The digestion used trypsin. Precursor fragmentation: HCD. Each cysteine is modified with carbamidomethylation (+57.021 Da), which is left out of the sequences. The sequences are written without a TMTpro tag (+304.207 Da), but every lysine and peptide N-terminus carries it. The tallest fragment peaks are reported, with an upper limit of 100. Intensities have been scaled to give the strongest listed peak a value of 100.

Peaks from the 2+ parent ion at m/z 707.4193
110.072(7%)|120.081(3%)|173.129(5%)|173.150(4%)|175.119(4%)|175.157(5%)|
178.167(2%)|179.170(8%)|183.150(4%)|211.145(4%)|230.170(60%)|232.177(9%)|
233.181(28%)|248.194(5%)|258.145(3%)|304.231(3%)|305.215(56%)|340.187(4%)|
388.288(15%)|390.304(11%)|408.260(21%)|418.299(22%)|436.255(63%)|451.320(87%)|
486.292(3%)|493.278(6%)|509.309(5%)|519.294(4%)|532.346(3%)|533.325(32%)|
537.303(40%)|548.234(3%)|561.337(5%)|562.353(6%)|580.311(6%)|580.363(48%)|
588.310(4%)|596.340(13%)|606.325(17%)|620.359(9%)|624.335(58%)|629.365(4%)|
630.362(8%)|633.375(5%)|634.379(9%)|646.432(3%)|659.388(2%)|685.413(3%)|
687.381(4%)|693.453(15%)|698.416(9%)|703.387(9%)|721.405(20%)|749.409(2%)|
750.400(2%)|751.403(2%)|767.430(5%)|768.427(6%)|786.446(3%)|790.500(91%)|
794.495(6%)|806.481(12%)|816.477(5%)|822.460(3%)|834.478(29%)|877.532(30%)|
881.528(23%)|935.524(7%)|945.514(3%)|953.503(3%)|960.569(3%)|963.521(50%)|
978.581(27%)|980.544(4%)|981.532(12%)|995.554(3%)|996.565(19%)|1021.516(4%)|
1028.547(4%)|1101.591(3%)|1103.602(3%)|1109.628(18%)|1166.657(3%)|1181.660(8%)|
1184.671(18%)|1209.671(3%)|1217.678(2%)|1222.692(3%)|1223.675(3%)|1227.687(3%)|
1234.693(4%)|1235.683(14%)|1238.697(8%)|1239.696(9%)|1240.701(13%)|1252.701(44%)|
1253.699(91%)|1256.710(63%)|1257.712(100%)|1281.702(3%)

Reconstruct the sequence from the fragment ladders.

Converting the precursor at m/z 707.4193 (2+) to neutral mass gives 1412.824 Da.

We read the y series from the C-terminus, starting from water plus a proton (19.018):
y1 451.320: +432.302 = K(+304.21)
y2 580.363: +129.043 = E
y3 693.453: +113.090 = L/I
y4 790.500: +97.047 = P
y5 877.532: +87.032 = S
y6 978.581: +101.049 = T
From the final y ion to the whole peptide (MH+): 435.25 = M with the terminal +304.21

The b ions, taken from the N-terminus, build up from a proton (1.007):
b1 436.255: +435.248 = M with the terminal +304.21
b2 537.303: +101.048 = T
b3 624.335: +87.032 = S
b5 834.478: +210.143 = a gap that could be L/I + P
b6 963.521: +129.043 = E
Step from the last b ion to MH+ less water: 432.30 = K(+304.21)

Record: peptide MTSPLEK, matched; mass 1412.819 Da, calculated. The mass differences alone cannot distinguish L from I.

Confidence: confident, 99%
Peak labels:
y4: 790.500
y1: 451.320
b1: 436.255
b3: 624.335
cleaved tag: 305.215
b6: 963.521
y2: 580.363
b2: 537.303
y5: 877.532
b5: 834.478
y6: 978.581
a1: 408.260
b3-H2O: 606.325
y3: 693.453
a3: 596.340
a5: 806.481
precursor-H2O^2+: 698.416
a6: 935.524
y2-H2O: 562.353
a2: 509.309
internal PLE: 340.187
internal PL: 211.145
internal PL-CO: 183.150
b2-H2O: 519.294
y6-H2O: 960.569